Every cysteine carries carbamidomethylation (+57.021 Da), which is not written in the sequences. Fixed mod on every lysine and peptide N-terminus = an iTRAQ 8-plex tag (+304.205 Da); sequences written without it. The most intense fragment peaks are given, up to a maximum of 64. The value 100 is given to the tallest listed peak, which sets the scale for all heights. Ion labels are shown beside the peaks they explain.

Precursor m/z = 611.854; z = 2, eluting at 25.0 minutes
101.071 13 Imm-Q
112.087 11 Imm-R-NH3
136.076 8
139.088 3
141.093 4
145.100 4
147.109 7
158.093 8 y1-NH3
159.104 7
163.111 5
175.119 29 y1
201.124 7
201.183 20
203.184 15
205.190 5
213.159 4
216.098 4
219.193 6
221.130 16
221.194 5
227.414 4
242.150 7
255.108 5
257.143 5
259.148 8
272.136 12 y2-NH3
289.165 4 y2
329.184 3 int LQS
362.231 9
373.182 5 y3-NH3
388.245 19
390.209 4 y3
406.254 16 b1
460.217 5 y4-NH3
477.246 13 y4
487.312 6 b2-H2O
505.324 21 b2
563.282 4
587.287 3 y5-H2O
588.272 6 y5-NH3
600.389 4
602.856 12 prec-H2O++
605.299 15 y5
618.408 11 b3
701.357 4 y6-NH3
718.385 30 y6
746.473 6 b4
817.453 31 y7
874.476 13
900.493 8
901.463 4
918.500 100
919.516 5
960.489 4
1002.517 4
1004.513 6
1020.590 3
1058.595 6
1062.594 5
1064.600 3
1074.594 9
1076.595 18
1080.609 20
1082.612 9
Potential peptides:
- TVLQSTNR, probability 0.99
Molecular formula: C44[13C]7H91N16[15N]O17; Share of listed intensity explained: 40%; Cleavages seen: 7 of 7; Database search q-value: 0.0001; Order not fixed by the main ion series: none

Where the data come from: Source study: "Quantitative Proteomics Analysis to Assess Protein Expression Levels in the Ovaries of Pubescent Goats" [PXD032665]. Organism of origin: Capra hircus. Experimental condition: strain: Anhui white goat; material: ovary; itraq mix: prepubertal and pubertal ovaries. Proteins were cut into peptides with trypsin. The instrument in this experiment was Q Exactive HF.